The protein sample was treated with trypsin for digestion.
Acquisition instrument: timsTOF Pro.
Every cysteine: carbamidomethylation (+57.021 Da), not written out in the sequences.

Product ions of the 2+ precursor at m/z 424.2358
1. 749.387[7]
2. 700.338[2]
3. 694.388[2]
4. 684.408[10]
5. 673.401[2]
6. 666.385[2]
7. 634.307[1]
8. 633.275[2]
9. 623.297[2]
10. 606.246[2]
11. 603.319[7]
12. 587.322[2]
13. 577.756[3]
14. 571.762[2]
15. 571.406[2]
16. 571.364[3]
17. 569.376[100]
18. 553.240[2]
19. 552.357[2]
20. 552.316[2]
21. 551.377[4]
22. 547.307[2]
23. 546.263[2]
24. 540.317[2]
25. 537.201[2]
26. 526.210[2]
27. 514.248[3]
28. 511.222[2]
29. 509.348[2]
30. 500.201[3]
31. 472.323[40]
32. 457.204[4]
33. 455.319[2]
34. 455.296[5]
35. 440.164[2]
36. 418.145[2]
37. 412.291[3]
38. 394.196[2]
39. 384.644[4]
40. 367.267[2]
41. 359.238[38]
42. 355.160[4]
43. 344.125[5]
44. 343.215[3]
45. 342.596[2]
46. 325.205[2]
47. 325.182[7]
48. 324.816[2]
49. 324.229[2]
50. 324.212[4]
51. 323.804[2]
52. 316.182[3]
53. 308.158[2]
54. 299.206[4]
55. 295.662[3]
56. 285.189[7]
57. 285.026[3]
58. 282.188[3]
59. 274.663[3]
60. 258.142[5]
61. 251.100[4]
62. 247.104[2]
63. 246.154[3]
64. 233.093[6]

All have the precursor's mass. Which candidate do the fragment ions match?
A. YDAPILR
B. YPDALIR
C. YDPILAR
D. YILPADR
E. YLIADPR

Answer: C
Looking at matched b and y ions, we get 3 for A, 2 for B, 6 for C, 1 for D and 1 for E.

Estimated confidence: 99%
Explained peaks: [(246.154, "y2"), (251.100, "a2"), (285.189, "y5^2+"), (324.229, "internal-PIL"), (359.238, "y3"), (455.296, "y4-NH3"), (472.323, "y4"), (552.357, "y5-NH3"), (569.376, "y5"), (666.385, "y6-H2O"), (684.408, "y6")]